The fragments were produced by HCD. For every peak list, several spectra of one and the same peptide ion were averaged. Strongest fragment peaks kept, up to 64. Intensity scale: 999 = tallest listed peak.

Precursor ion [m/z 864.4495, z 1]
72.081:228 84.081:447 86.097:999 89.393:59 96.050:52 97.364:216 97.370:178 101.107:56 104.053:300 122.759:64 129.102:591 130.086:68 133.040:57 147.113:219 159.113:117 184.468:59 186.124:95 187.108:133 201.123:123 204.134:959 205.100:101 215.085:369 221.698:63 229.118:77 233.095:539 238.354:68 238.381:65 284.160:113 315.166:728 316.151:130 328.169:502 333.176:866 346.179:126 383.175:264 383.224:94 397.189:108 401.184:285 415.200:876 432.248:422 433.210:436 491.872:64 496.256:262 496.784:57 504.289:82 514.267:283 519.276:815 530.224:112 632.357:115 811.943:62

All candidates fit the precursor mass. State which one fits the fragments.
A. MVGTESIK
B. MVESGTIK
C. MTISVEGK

The answer is MTISVEGK, option C.

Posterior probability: 99%
Labelled peaks:
147.11: y1
204.13: y2
333.18: y3
432.25: y4
519.28: y5
632.36: y6
233.10: b2
346.18: b3
433.21: b4
129.10: y1-18
186.12: y2-18
315.17: y3-18
415.20: b4-18
514.27: b5-18
205.10: a2
159.11: internal SV-28
187.11: internal SV
201.12: internal IS
229.12: internal VE
316.15: internal SVE
72.08: imm V
84.08: imm K-17
86.10: imm L/I
101.11: imm K
104.05: imm M